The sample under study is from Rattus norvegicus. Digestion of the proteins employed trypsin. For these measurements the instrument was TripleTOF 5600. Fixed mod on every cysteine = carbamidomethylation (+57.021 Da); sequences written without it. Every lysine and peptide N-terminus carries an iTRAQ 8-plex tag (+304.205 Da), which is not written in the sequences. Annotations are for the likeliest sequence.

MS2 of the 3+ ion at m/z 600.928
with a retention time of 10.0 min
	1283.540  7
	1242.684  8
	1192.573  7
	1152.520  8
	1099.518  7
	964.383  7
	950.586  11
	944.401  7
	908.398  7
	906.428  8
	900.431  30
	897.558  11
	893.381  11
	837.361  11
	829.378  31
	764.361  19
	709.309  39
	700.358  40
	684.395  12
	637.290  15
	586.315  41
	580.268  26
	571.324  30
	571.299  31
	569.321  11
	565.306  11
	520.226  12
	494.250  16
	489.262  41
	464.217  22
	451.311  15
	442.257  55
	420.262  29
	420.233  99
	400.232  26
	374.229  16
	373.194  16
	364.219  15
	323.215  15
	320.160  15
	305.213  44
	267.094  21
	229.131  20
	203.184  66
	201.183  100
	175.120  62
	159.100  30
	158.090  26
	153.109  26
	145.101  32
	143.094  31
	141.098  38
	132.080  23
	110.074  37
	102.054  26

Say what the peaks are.
102.054 = imm. E, 158.090 = y1-NH3, 159.100 = y3^2, 175.120 = y1, 229.131 = y2-NH3, 305.213 = intact tag, 420.233 = b1, 464.217 = y4, 580.268 = b2, 709.309 = b3, 764.361 = y6, 837.361 = b4, 893.381 = y7, 900.431 = y8-CH4SO, 908.398 = b5

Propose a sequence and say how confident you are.
DCEQAENWM[+15.9949]AAR
ID confidence: 0.99